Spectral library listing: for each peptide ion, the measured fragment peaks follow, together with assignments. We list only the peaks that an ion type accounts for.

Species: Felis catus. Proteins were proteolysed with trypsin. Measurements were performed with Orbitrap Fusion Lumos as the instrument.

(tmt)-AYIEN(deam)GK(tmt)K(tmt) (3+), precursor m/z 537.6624
136.075 ... 2 immonium Y
230.170 ... 22 intact tag
273.212 ... 5 a1
301.207 ... 10 b1
376.275 ... 5 y1
395.780 ... 100 y3++
415.287 ... 1 int. GK(tmt)
436.274 ... 3 a2
444.780 ... 2 y4-NH3++
453.294 ... 17 y4++
464.269 ... 10 b2
517.815 ... 5 y5++
531.658 ... 3 p-H2O+++
574.356 ... 6 y6++
577.353 ... 9 b3
618.352 ... 2 b7++
655.887 ... 17 y7++
706.395 ... 8 b4
790.553 ... 4 y3
821.421 ... 49 b5
905.577 ... 3 y4
1034.621 ... 3 y5
1147.709 ... 1 y6
Reliability: 95%

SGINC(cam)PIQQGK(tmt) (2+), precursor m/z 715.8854
183.148 ... 10 int. PI-CO
211.144 ... 3 int. PI
228.133 ... 6 int. IN
230.170 ... 11 intact tag
247.086 ... 2 int. NC(cam)-CO
257.125 ... 2 int. QQ
258.144 ... 10 b3
275.080 ... 12 int. NC(cam)
285.155 ... 2 int. GIN
339.202 ... 6 int. PIQ
344.191 ... 2 a4
354.177 ... 3 b4-H2O
355.159 ... 3 b4-NH3
371.174 ... 7 int. C(cam)PI
372.187 ... 13 b4
376.275 ... 12 y1
433.296 ... 58 y2
441.765 ... 3 y6-NH3++
450.278 ... 11 y6++
499.234 ... 3 int. C(cam)PIQ
504.225 ... 2 a5
515.189 ... 3 b5-NH3
521.780 ... 2 y7-NH3++
530.293 ... 6 y7++
532.217 ... 10 b5
543.343 ... 3 y3-H2O
544.328 ... 8 y3-NH3
561.354 ... 45 y3
671.402 ... 7 y4-H2O
672.387 ... 22 y4-NH3
689.413 ... 47 y4
802.496 ... 14 y5
882.525 ... 9 y6-NH3
899.548 ... 100 y6
1042.547 ... 2 y7-NH3
1059.579 ... 12 y7
Reliability: 99%